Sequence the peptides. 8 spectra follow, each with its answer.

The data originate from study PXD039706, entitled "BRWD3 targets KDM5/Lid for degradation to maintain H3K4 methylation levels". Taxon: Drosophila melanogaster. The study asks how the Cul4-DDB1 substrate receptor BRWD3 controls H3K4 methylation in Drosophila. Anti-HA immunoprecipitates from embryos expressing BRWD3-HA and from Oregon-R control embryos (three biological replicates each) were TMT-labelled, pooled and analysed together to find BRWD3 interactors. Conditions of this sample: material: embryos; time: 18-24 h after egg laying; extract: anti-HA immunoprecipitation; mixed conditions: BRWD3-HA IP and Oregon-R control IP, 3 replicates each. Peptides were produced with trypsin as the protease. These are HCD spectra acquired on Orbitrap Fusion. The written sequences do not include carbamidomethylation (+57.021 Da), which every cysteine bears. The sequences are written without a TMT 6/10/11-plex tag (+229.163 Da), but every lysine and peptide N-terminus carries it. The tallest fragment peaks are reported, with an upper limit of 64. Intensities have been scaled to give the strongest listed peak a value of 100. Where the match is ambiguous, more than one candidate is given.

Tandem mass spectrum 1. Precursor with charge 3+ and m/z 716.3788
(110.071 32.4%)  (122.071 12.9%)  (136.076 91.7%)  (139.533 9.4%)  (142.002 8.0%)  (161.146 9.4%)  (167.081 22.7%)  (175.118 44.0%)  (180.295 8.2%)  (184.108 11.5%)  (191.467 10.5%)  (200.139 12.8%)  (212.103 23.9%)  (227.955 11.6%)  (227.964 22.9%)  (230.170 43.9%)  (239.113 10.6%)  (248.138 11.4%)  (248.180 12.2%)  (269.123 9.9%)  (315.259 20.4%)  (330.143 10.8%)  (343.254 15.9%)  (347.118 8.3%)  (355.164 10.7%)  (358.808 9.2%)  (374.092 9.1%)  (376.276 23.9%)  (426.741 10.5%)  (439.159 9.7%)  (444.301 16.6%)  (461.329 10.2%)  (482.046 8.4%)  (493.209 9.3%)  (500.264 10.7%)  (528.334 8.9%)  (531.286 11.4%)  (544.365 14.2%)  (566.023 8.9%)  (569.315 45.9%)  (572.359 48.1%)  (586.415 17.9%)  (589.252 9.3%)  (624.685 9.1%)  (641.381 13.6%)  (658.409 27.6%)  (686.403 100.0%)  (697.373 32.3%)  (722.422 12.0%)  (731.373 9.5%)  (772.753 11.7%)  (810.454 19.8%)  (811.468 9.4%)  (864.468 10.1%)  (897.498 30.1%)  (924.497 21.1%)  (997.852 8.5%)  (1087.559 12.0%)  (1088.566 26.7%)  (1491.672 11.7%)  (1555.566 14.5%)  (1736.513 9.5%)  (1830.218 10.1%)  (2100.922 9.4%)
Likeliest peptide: LTQNPNYYNLQGVTHR (confidence 0.99)
Molecular formula: C92[13C]4H148N27[15N]O28
Precursor error: +1.1 ppm
Cleavages seen: 11 of 15
Protein match: U5 small nuclear ribonucleoprotein 200 kDa helicase (Brr2, Q9VUV9)
Measured neutral mass: 2146.115 Da
Fragment matches: y1 +R 175.118; y5 569.315; y6 +Q 697.373; y7 +L 810.454; y8 +N 924.497; y9 +Y 1087.559; b1 +L 343.254; b2 +T 444.301; b3 +Q 572.359; b4 +N 686.403; b6 +PN 897.498; y4-NH3++ 248.138; a1 315.259; a3 544.365; a4 658.409; int NP-CO 184.108; int NP 212.103; int TH 239.113; imm H 110.071; imm Y 136.076; intact tag 230.170

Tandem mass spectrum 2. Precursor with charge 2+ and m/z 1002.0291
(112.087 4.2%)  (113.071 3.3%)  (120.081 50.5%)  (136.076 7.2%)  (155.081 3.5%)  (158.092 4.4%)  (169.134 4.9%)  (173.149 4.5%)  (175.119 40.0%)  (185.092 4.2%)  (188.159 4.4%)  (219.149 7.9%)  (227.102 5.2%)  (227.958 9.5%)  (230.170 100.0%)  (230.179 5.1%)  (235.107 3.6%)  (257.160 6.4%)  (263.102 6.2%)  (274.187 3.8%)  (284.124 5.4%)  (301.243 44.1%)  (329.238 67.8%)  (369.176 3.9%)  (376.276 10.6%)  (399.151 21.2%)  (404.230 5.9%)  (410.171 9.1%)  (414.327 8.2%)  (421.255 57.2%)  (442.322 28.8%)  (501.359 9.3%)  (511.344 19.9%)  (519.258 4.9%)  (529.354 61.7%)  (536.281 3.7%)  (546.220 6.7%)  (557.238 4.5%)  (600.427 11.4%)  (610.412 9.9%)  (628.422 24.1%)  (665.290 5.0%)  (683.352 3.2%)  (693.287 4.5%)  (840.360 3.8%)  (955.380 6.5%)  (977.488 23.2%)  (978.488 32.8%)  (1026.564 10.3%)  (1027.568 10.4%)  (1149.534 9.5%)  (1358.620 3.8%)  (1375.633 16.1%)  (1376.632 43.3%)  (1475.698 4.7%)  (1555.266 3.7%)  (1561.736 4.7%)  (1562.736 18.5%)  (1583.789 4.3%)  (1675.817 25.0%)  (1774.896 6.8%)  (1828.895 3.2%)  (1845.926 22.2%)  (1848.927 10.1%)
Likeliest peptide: VISVPEGDFFFDFVR (confidence 0.99)
Molecular formula: C94[13C]4H140N19[15N]O25
Precursor error: +1.7 ppm
Cleavages seen: 11 of 14
Protein match: Myosin-VIIa (ck, Q9V3Z6)
Measured neutral mass: 2002.044 Da
Fragment matches: y1 +R 175.119; y2 +V 274.187; y3 +F 421.255; y4 +D 536.281; y5 +F 683.352; y7 +FF 977.488; y9 +GD 1149.534; y11 +PE 1375.633; y13 +SV 1561.736; b1 +V 329.238; b2 +I 442.322; b3 +S 529.354; b4 +V 628.422; b8 1026.564; y1-NH3 158.092; y2-NH3 257.160; y3-NH3 404.230; y4-NH3 519.258; b3-H2O 511.344; b4-H2O 610.412; a1 301.243; a2 414.327; a3 501.359; a4 600.427; int PE 227.102; int DF-CO 235.107; int DF 263.102; int PEG 284.124; int PEGD 399.151; int DFF 410.171; int PEGDF 546.220; int DFFF 557.238; int PEGDFF 693.287; imm R-NH3 112.087; imm F 120.081; intact tag 230.170; b8 13C 1027.568

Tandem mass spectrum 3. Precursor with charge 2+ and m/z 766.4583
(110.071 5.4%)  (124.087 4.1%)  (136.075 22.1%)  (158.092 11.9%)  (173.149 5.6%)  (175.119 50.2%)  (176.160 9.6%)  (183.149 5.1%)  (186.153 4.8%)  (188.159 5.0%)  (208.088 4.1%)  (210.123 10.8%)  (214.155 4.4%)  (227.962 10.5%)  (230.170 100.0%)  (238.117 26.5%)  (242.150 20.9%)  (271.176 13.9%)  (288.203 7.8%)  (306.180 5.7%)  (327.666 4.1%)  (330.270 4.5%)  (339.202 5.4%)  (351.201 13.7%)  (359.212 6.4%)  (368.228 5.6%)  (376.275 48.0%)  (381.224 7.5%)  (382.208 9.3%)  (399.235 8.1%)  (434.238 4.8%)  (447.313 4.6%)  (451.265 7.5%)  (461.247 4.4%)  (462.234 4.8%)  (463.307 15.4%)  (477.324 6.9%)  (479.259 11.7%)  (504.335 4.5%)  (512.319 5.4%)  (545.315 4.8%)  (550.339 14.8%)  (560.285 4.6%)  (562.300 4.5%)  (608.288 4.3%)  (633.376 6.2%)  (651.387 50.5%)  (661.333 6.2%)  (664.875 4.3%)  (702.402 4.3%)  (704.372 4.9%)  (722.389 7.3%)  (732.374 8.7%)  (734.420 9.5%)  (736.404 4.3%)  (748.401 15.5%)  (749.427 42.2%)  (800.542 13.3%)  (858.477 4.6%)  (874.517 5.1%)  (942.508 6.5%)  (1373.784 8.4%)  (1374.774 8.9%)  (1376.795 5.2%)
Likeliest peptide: ESNTAPLLTK (confidence 0.90)
Molecular formula: C62[13C]8H120N14[15N]2O21
Precursor error: -0.2 ppm
Cleavages seen: 7 of 9
Protein match: Protein DPCD (Dmel\CG13901, Q9W0M5)
Measured neutral mass: 1530.902 Da
Fragment matches: y1 +K 376.275; y2 +T 477.324; y5 +PLL 800.542; b1 +E 359.212; b3 +SN 560.285; b4 +T 661.333; b5 +A 732.374; b7 +PL 942.508; a5 704.372; intact tag 230.170

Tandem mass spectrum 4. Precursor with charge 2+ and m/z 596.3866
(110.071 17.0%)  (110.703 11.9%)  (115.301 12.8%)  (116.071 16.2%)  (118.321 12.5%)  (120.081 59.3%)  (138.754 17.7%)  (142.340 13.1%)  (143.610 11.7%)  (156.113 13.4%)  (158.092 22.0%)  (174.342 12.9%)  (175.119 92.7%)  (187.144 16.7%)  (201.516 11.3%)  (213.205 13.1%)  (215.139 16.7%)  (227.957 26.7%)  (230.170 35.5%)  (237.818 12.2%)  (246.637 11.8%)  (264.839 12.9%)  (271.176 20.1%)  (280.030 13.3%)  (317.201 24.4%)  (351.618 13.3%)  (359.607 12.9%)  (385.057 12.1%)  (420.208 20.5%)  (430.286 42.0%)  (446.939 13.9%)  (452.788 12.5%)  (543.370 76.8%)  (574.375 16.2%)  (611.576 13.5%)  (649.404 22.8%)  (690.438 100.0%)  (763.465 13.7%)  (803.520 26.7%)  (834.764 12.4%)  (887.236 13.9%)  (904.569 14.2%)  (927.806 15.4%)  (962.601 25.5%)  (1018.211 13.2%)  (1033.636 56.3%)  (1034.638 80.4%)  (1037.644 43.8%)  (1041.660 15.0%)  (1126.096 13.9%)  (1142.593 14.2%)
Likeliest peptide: SLIFITLR (confidence 0.99)
Molecular formula: C54[13C]4H99N12[15N]O13
Precursor error: -0.3 ppm
Cleavages seen: 7 of 7
Protein match: Asparagine--tRNA ligase, cytoplasmic (AsnRS, Q9V434)
Measured neutral mass: 1190.759 Da
Fragment matches: y1 +R 175.119; y5 649.404; b1 +S 317.201; b2 +L 430.286; b3 +I 543.370; b4 +F 690.438; b5 +I 803.520; b6 +T 904.569; y1-NH3 158.092; y2-NH3 271.176; int IT-CO 187.144; int IT 215.139; imm F 120.081; intact tag 230.170

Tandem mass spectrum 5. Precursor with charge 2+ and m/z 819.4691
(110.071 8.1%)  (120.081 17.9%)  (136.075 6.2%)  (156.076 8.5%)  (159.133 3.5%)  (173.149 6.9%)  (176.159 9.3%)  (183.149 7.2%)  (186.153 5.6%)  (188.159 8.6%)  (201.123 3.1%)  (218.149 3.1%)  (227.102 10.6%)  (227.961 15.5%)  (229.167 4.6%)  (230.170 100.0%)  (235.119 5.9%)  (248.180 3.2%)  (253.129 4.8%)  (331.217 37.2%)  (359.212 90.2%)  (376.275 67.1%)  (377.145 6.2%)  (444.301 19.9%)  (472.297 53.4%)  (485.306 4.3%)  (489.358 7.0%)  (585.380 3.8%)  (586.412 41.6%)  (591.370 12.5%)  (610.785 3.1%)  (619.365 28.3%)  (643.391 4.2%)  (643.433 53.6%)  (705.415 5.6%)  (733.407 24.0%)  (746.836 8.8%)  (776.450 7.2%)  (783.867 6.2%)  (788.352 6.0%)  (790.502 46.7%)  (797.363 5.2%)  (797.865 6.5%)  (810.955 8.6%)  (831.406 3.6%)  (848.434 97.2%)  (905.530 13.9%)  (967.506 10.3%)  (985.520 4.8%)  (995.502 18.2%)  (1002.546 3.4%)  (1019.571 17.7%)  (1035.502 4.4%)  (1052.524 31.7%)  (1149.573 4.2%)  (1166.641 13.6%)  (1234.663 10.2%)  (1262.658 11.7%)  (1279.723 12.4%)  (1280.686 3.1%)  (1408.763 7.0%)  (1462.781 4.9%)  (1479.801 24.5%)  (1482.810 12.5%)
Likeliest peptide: ELFNDFGPIK (confidence 0.99)
Molecular formula: C72[13C]8H122N14[15N]2O20
Precursor error: +0.4 ppm
Cleavages seen: 9 of 9
Protein match: LD24793p (Ref1, Q9V3E7)
Measured neutral mass: 1636.924 Da
Fragment matches: y1 +K 376.275; y2 +I 489.358; y3 +P 586.412; y4 +G 643.433; y5 +F 790.502; y6 +D 905.530; y7 +N 1019.571; y8 +F 1166.641; y9 +L 1279.723; b1 +E 359.212; b2 +L 472.297; b3 +F 619.365; b4 +N 733.407; b5 +D 848.434; b6 +F 995.502; b7 +G 1052.524; b8 +P 1149.573; b9 +I 1262.658; y7-NH3 1002.546; b5-NH3 831.406; b7-NH3 1035.502; a1 331.217; a2 444.301; a3 591.370; a4 705.415; a6 967.506; a9 1234.663; prec-NH3++ 810.955; int FND 377.145; imm F 120.081; intact tag 230.170

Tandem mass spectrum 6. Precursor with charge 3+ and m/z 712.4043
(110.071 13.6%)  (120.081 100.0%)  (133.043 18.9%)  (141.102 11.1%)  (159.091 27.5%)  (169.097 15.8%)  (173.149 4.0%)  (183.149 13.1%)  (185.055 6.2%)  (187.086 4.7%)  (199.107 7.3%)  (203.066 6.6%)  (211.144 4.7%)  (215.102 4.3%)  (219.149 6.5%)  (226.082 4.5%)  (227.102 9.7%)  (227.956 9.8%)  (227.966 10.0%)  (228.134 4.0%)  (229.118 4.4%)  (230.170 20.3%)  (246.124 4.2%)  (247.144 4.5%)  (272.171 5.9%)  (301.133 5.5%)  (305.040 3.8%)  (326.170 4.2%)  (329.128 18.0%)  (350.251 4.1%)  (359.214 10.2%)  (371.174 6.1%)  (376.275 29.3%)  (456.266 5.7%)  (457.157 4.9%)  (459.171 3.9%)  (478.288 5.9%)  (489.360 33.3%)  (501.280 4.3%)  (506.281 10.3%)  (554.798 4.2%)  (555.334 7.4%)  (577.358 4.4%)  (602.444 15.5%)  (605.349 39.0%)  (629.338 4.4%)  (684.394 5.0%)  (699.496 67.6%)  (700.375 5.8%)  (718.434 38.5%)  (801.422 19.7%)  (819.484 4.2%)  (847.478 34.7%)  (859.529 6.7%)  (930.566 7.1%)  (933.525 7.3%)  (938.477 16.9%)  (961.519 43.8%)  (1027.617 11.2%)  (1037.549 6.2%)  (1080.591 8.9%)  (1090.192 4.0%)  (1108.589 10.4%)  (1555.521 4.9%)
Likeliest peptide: EFVLENFPACPLLK (confidence 0.99)
Molecular formula: C95[13C]8H161N19[15N]2O25S
Precursor error: +0.4 ppm
Cleavages seen: 13 of 13
Measured neutral mass: 2134.191 Da
Fragment matches: y1 +K 376.275; y2 +L 489.360; y3 +L 602.444; y4 +P 699.496; y4++ 350.251; y5 +C 859.529; y6 +A 930.566; y7 +P 1027.617; b1 +E 359.214; b2 +F 506.281; b3 +V 605.349; b4 +L 718.434; b5 +E 847.478; b6 +N 961.519; b7 +F 1108.589; a2 478.288; a3 577.358; a5 819.484; a6 933.525; a7 1080.591; int PA-CO 141.102; int PA 169.097; int PL-CO 183.149; int PL 211.144; int FV-CO 219.149; int FV 247.144; int PAC 329.128; int CPL 371.174; imm F 120.081; imm C(cam) 133.043; intact tag 230.170

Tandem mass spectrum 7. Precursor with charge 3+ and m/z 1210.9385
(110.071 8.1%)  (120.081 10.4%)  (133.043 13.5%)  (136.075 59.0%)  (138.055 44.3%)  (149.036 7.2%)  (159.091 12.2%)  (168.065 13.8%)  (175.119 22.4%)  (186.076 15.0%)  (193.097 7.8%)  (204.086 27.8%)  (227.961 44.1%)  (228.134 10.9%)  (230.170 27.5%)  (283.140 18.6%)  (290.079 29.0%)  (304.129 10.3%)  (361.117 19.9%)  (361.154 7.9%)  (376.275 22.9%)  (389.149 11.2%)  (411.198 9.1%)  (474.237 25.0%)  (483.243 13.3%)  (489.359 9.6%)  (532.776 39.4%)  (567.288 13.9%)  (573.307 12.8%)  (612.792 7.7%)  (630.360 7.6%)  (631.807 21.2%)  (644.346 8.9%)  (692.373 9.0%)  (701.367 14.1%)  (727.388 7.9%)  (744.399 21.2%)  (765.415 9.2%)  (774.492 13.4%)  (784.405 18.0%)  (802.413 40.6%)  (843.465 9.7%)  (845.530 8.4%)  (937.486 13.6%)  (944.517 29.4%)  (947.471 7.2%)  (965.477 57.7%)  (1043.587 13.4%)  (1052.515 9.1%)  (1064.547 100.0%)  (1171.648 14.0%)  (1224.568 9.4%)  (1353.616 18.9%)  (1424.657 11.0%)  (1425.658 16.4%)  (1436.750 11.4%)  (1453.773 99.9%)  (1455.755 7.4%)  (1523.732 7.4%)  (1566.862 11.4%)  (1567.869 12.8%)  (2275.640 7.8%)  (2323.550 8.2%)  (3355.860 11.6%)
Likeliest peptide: VEDAGTYVCEAVGYASYIPGQQVTVNLNVER (confidence 0.99)
Molecular formula: C156[13C]4H249N40[15N]O53S
Precursor error: +1.7 ppm
Cleavages seen: 19 of 30
Protein match: Terribly reduced optic lobes, isoform BD (trol, A0ACD4DAU3)
Measured neutral mass: 3629.794 Da
Fragment matches: y1 +R 175.119; y5 630.360; y6 +N 744.399; y7 +V 843.465; y8 +T 944.517; y9 +V 1043.587; y10 +Q 1171.648; y13 +PGQ 1453.773; y13++ 727.388; y14 +I 1566.862; b3 +VED 573.307; b4 +A 644.346; b5 +G 701.367; b6 +T 802.413; b7 +Y 965.477; b8 +V 1064.547; b9 +C 1224.568; b10 +E 1353.616; b11 +A 1424.657; b12 +V 1523.732; y13-NH3 1436.750; b6-H2O 784.405; b7-H2O 947.471; a7 937.486; int QV 228.134; int PGQ 283.140; int CE 290.079; int CEA 361.117; int VCE 389.149; int PGQQ 411.198; imm C(cam) 133.043; imm Y 136.075; intact tag 230.170; b11 13C 1425.658; y14 13C 1567.869

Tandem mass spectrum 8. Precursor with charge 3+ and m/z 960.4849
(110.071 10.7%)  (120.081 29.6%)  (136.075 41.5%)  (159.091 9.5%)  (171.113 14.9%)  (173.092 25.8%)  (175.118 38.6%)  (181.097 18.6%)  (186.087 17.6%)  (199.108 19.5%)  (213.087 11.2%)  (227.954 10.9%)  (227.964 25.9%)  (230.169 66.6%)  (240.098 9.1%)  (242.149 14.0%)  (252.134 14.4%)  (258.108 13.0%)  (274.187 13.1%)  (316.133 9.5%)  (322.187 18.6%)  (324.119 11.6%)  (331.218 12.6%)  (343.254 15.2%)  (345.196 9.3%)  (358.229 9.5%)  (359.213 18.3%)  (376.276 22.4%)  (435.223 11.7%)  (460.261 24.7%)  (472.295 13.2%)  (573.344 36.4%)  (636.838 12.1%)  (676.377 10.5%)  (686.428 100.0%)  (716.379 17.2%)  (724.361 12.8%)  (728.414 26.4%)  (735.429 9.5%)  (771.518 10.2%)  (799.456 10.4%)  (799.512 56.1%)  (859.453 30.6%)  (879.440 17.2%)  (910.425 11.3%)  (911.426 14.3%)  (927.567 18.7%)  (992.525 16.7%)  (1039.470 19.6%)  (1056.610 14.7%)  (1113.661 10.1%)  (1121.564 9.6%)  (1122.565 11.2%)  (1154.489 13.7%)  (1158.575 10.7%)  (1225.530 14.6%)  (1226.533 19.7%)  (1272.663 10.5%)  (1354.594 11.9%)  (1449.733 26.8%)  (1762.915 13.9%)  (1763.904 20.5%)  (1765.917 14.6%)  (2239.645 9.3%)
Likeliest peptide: TELLLQETAGQLQADEGETTAEFR (confidence 0.99)
Molecular formula: C120[13C]4H200N31[15N]O46
Precursor error: -2.4 ppm
Cleavages seen: 14 of 23
Protein match: LD41718p (Dmel\CG2260, Q9W3K3)
Measured neutral mass: 2878.433 Da
Fragment matches: y1 +R 175.118; y2 +F 322.187; y6 724.361; y8 +GE 910.425; y9 +E 1039.470; y10 +D 1154.489; y11 +A 1225.530; b1 +T 331.218; b2 +E 460.261; b3 +L 573.344; b4 +L 686.428; b5 +L 799.512; b6 +Q 927.567; b7 +E 1056.610; a5 771.518; imm F 120.081; intact tag 230.169; y11 13C 1226.533